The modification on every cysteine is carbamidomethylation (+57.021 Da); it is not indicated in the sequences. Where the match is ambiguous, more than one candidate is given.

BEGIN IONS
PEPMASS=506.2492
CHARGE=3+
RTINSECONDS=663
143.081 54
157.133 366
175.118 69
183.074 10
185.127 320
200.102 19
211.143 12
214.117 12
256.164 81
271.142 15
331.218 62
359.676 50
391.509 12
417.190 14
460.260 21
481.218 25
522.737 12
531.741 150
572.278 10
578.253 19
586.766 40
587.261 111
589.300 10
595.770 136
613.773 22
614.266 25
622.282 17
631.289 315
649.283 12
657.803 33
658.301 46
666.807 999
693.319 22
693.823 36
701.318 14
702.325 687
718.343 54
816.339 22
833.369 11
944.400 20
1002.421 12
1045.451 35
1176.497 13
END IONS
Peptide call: LAAAQTQDEEERR - 0.99
Theoretical neutral mass: 1515.7277 Da
Precursor error: -1.3 ppm
Backbone bonds with an ion: 12 of 12
Protein match: RNA polymerase-associated protein CTR9 (ctr-9, Q03560)
Observed mass: 1515.726 Da
Residues whose order the peaks leave open: none
Matched peaks: 143.08: int(AA), 157.13: a2, 175.12: y1, 185.13: b2, 200.10: int(AQ), 214.12: int(AAA), 256.16: b3, 331.22: y2, 359.68: y5^2+, 417.19: y6^2+, 460.26: y3, 481.22: y7^2+, 522.74: y8-H2O^2+, 531.74: y8^2+, 572.28: y4-NH3, 586.77: y9-H2O^2+, 587.26: y9-NH3^2+, 589.30: y4, 595.77: y9^2+, 622.28: y10-H2O^2+, 631.29: y10^2+, 657.80: y11-H2O^2+, 658.30: y11-H2O^2+ 13C, 666.81: y11^2+, 693.32: y12-H2O^2+, 693.82: y12-H2O^2+ 13C, 701.32: y5-NH3, 702.33: y12^2+, 718.34: y5, 816.34: y6-NH3, 833.37: y6, 944.40: y7-NH3, 1045.45: y8-NH3

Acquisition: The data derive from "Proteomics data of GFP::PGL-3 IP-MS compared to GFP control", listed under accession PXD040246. Sampled organism(s): Caenorhabditis elegans. The sample: material: embryos; treatment: heat stress (26 °C); extract: GFP-Trap immunoprecipitation. The peptides result from digestion with trypsin. Instrument: Orbitrap Exploris 480; fragmentation: HCD.